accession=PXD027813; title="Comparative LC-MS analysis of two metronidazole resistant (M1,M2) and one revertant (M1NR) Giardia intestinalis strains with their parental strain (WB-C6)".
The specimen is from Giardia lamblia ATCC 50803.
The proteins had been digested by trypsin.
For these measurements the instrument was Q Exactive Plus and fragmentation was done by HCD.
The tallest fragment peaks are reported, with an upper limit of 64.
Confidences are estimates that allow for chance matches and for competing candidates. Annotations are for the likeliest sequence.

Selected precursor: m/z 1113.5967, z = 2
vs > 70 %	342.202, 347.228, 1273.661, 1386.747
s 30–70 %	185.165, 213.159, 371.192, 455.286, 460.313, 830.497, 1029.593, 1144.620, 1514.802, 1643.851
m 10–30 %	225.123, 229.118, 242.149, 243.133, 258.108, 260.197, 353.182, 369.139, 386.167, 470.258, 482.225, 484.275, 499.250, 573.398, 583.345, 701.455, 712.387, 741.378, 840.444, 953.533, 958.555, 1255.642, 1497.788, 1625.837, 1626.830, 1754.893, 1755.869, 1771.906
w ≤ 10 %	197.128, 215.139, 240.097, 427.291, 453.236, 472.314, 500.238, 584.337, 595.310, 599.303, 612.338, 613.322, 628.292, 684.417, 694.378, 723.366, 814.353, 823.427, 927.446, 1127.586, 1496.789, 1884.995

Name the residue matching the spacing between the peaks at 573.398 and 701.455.
The spacing comes out at 128.057. That corresponds to glutamine (Q), residue mass 128.059.

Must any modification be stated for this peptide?
None to report.

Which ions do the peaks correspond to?
342.202	b3
1273.661	y11
347.228	y3
1386.747	y12
213.159	b2
1643.851	y14
1144.620	y10
185.165	a2
371.192	ELQ internal
460.313	y4
1029.593	y9
1514.802	y13
830.497	y7
455.286	b4
353.182	ELQ-H2O internal
958.555	y8
573.398	y5
712.387	b6
1497.788	y13-NH3
1771.906	y15
242.149	LQ internal
701.455	y6
1754.893	y15-NH3
258.108	QE internal
583.345	b5
840.444	b7
260.197	y2
1626.830	y14-NH3
1625.837	y14-H2O
225.123	EL-H2O internal
386.167	QEQ internal
953.533	b8
499.250	LQEQ internal
1255.642	y11-H2O
243.133	EL internal
470.258	VELQ internal
484.275	EQLL internal
229.118	VE internal
1496.789	y13-H2O
823.427	b7-NH3
500.238	ELQE internal
215.139	EL-CO internal
240.097	QE-H2O internal
694.378	b6-H2O
1127.586	y10-NH3
427.291	a4
1884.995	y16

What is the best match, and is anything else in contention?
LVELQEQLEDAQEQLLSLK
Estimated confidence: very high, 99%
Other candidates: none